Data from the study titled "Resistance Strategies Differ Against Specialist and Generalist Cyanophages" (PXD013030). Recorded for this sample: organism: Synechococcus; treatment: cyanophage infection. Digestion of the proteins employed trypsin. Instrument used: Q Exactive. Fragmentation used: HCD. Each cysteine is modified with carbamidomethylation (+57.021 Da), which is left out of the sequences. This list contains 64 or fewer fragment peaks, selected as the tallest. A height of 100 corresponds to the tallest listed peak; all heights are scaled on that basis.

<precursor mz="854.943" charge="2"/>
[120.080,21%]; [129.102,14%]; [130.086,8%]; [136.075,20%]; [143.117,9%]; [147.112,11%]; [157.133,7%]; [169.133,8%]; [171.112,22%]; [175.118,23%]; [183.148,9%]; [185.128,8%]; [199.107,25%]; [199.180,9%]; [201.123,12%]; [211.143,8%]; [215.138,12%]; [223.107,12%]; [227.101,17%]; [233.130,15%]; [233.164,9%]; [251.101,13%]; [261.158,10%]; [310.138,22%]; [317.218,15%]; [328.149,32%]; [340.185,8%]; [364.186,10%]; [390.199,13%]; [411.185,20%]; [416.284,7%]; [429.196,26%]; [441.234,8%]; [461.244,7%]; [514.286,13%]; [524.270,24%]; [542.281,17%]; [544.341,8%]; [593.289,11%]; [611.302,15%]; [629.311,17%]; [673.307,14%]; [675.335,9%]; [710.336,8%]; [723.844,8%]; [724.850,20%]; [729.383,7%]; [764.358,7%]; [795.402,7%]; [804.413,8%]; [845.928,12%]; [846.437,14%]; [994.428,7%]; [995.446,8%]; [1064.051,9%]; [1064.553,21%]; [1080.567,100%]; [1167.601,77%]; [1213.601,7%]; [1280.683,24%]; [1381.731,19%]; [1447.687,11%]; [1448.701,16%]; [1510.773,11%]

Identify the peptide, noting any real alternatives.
{"TPETLSPYFEQVGLK": 0.99}

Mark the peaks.
147.112: y1
317.218: y3
416.284: y4
544.341: y5
1080.567: y9
1167.601: y10
1280.683: y11
1381.731: y12
1510.773: y13
804.413: y14++
199.107: b2
328.149: b3
429.196: b4
542.281: b5
629.311: b6
129.102: y1-H2O
130.086: y1-NH3
310.138: b3-H2O
411.185: b4-H2O
524.270: b5-H2O
611.302: b6-H2O
171.112: a2
514.286: a5
845.928: parent-H2O++
201.123: internal LS
215.138: internal TL
227.101: internal PE
441.234: internal PETL
764.358: internal PYFEQV
120.080: imm. F
136.075: imm. Y
846.437: parent-H2O++ M+1